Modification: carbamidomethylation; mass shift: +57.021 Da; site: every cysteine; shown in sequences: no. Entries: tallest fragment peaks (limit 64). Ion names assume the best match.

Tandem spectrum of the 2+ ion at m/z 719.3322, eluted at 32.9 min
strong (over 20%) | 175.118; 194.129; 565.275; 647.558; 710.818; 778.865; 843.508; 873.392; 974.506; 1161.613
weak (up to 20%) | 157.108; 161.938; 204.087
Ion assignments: y1-H2O (157.108), y1 (175.118), y5 (565.275), p-NH3(2+) (710.818), b7 (873.392)
Hits:
  RQEVNMDAMSTR - 60%
Precursor neutral mass: 1436.650 Da

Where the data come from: Species of origin: Salmo salar. Digestion enzyme: trypsin. The peptides were measured on Q Exactive.